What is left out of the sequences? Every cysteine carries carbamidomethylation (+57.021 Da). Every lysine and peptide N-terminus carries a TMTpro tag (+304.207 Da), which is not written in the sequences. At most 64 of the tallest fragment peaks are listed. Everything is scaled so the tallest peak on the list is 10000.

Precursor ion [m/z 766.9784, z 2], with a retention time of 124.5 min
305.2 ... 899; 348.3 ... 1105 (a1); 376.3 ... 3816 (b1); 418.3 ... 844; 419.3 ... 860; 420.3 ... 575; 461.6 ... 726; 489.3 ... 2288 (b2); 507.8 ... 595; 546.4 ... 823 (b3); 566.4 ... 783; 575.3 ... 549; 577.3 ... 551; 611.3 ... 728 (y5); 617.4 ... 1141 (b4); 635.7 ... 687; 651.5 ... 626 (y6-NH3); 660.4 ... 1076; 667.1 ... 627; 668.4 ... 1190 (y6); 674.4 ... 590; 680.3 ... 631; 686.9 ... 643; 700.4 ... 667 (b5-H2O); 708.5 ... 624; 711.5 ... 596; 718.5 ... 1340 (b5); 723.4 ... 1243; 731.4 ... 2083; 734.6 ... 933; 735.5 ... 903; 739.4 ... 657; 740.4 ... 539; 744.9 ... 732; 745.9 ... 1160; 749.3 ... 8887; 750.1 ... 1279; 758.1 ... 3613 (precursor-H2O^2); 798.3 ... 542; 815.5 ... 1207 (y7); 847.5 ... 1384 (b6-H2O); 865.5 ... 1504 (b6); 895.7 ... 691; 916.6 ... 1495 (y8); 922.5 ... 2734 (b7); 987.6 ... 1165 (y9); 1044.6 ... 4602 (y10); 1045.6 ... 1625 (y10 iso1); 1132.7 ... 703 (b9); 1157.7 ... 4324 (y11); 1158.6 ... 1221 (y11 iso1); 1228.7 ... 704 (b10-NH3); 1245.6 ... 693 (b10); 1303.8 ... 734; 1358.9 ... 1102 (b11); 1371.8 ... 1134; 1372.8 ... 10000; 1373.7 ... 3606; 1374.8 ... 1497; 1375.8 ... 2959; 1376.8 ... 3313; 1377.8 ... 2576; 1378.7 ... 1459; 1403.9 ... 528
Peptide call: ALGATFGPLLLR (firm)
Theoretical neutral mass: 1531.9411 Da
Intensity explained: 41%
Protein match: Phosphatidylinositol 3-kinase regulatory subunit beta (PIK3R2, O00459)
Position in protein: 245-256
Species: Homo sapiens

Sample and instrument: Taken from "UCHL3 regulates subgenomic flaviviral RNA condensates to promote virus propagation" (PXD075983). Sample: Homo sapiens. Sample conditions: strain: HEK293; material: streptavidin pulldown of cell lysate; extract: biotinylated proteins (BASU proximity labelling, streptavidin enrichment); mixed conditions: ZIKV sfRNA-BoxB or control RNA motif, Zika virus or mock infection. Proteolytic enzyme: trypsin. Acquisition details: instrument Q Exactive HF, fragmentation CID. Fragments were measured at unit resolution, so match them within 0.5 m/z.